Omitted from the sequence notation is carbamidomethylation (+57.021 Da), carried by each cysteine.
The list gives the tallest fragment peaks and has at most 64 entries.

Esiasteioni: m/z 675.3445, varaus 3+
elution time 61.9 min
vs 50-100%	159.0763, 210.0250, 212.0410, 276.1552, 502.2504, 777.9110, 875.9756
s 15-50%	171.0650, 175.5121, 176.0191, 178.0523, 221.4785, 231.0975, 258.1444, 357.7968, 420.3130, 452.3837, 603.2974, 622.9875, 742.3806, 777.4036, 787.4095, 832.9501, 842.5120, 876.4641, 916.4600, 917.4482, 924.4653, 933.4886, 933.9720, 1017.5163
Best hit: SASDGKLGYKTEIATPEEK (prob. 0.90)
Mods: none | Formula: C87H142N22O33 | Theoretical neutral mass: 2023.0110 Da | Mass error: +0.3 ppm | Matched intensity: 29% | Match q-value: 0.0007 | Order not shown by the fragments: S1-A2, S3-K10, E12-A14, P16-E17, E18-K19
Peak assignments: 159.0763 b(2), 258.1444 y(2)-18, 276.1552 y(2), 502.2504 y(4), 603.2974 y(5), 916.4600 y(8), 924.4653 y(17)-18^2, 1017.5163 y(9)

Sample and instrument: Organisms in this study: Leishmania tarentolae and Trypanosoma cruzi cruzi. Peptides were generated by digestion with trypsin. Mass spectrometer: Q Exactive.